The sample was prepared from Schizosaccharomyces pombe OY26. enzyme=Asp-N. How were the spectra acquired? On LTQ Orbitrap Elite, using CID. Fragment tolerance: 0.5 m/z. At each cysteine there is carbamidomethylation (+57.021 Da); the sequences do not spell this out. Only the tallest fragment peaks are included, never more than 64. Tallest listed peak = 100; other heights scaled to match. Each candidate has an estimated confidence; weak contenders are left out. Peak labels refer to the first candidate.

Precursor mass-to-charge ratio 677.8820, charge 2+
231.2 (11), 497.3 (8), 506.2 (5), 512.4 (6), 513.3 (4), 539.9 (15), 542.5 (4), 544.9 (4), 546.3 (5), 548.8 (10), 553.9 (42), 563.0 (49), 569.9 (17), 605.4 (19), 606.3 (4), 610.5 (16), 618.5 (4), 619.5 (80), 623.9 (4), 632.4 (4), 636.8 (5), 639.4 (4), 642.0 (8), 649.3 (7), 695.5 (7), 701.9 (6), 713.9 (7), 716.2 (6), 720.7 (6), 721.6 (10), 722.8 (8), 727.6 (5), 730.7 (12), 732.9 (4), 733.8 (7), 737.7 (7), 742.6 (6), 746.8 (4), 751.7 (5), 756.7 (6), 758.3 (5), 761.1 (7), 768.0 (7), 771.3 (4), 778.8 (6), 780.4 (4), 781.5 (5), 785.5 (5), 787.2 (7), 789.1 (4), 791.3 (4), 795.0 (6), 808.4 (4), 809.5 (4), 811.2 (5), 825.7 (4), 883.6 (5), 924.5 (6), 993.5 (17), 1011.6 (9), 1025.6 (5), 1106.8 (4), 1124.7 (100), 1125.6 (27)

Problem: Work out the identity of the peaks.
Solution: 231.2 is y2, 1025.6 is y9, 924.5 is b8, 1011.6 is b9, 1124.7 is b10, 563.0 is b10 2+, 619.5 is b11 2+, 993.5 is b9-H2O, 553.9 is b10-H2O 2+, 610.5 is b11-H2O 2+, 512.4 is a5, 1125.6 is b10 13C

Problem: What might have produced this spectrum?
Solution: DVDPIRDLSIIV
Confidence: 99%
Runners-up: nothing close